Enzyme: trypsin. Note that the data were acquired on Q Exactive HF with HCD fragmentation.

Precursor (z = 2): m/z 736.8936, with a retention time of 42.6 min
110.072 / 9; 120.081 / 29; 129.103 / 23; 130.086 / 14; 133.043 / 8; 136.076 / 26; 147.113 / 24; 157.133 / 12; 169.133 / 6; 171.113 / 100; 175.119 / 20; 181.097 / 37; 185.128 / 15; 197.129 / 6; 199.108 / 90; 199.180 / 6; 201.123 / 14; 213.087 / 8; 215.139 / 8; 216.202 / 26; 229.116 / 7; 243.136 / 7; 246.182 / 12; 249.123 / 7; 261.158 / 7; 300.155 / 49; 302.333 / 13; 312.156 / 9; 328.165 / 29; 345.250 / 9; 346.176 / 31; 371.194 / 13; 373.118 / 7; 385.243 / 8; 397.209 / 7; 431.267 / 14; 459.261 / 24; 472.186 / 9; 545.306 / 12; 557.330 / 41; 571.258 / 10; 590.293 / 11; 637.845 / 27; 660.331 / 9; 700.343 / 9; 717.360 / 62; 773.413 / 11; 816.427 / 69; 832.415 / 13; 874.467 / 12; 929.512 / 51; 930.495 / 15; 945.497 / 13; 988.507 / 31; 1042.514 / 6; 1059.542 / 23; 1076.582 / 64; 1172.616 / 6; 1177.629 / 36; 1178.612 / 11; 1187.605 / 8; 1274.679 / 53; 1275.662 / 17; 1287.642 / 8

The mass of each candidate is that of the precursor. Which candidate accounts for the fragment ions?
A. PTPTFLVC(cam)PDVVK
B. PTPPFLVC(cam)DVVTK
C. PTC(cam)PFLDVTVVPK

A - PTPTFLVC(cam)PDVVK.

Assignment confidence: 0.99
Assignments: 147.113 is y1, 246.182 is y2, 345.250 is y3, 557.330 is y5, 717.360 is y6, 816.427 is y7, 929.512 is y8, 1076.582 is y9, 1177.629 is y10, 1274.679 is y11, 637.845 is y11++, 199.108 is b2, 397.209 is b4, 129.103 is y1-H2O, 130.086 is y1-NH3, 181.097 is b2-H2O, 171.113 is a2, 213.087 is internal-PD, 249.123 is internal-TF, 261.158 is internal-FL, 312.156 is internal-PDV, 328.165 is internal-PTF-H2O, 346.176 is internal-PTF, 373.118 is internal-C(cam)PD, 459.261 is internal-PTFL, 472.186 is internal-VC(cam)PD, 120.081 is Imm-F, 133.043 is Imm-C(cam)
Likely co-fragmented peptide: IADLANTIDELQR (2+), giving 175.119 is y1, 185.128 is b2, 300.155 is b3, 545.306 is y4, 660.331 is y5, 773.413 is y6, 874.467 is y7, 988.507 is y8, 1059.542 is y9